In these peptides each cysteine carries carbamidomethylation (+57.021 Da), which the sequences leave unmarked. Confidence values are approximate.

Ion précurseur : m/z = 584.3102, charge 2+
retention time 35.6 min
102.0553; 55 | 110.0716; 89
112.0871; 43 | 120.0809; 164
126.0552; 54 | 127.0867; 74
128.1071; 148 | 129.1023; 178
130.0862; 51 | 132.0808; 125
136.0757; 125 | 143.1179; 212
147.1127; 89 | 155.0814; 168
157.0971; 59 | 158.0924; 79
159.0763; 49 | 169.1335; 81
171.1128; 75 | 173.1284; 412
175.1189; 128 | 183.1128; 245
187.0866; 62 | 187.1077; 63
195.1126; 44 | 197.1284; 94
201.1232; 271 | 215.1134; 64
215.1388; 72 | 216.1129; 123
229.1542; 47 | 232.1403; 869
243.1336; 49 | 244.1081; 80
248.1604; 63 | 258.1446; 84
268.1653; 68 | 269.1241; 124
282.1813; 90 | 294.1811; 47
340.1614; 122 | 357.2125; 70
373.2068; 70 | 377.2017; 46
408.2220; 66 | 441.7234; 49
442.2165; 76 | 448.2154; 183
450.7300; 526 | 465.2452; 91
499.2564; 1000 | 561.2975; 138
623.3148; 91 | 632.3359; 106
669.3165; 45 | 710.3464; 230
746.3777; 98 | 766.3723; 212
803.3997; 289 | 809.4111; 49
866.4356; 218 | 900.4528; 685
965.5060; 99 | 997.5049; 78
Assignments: 112.0871 (imm(R-NH3)), 127.0867 (PG-CO internal), 143.1179 (a2), 155.0814 (PG internal), 158.0924 (y1-NH3), 171.1128 (b2), 175.1189 (y1), 195.1126 (PP internal), 197.1284 (IT-H2O internal), 215.1134 (y2-NH3), 215.1388 (IT internal), 232.1403 (y2), 268.1653 (b3), 269.1241 (PGN internal), 340.1614 (PGNA internal), 441.7234 (y9-H2O^2), 442.2165 (y9-NH3^2), 448.2154 (y4), 450.7300 (y9^2), 499.2564 (y10^2), 561.2975 (y5), 632.3359 (y6), 746.3777 (y7), 803.3997 (y8), 900.4528 (y9), 997.5049 (y10)
Leading candidate: GLPPGNAITDGR
Assignment confidence: 99%
Lower-ranked matches: none in contention
Formula: C49H82N16O17; Calculated monoisotopic mass: 1166.6044 Da; Precursor mass error: +1.3 ppm; Intensity explained: 57%; Bond coverage: 9 of 11; Measured neutral mass: 1166.606 Da; Cleavage: one end was not made by the enzyme

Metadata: Sample origin: Synechococcus elongatus PCC 7942 = FACHB-805. Sample details: strain: PCC 7942; material: isolated thylakoid membranes; genotype: wild type; medium: BG11; treatment: growth light (40 µmol photons m-2 s-1); time: 14 days. enzyme=trypsin. The mass spectrometer was Q Exactive.